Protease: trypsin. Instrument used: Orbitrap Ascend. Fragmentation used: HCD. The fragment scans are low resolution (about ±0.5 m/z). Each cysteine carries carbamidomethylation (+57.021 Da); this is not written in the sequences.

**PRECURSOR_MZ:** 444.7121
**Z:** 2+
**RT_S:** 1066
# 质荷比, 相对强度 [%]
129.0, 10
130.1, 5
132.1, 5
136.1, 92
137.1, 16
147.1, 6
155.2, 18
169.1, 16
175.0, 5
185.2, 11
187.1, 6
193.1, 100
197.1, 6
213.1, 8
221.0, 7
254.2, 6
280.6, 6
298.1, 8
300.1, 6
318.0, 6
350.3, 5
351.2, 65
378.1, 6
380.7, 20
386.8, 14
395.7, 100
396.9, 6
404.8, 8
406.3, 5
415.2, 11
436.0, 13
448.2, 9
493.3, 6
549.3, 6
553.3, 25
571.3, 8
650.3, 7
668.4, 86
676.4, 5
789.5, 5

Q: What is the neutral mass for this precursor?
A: Using (m/z − 1.00728) × 2, the mass is 887.410 Da.

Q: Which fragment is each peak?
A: 155.2 -> y1+ +K(+8) | 254.2 -> y2+ +V | 351.2 -> y3+ +P | 553.3 -> y5+ +SD | 668.4 -> y6+ +D | 221.0 -> b2+ +GY | 448.2 -> y4-H2O+ | 650.3 -> y6-H2O+ | 193.1 -> a2+ | 436.0 -> p-H2O++ | 136.1 -> imm Y

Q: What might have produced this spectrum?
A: GYDSDPVK(+8), secure, 99%

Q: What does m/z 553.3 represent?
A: For m/z 553.3, the assignment is y5+: the last 5 residues (SDPVK), charge 1+.

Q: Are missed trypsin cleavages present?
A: Missed sites: 0.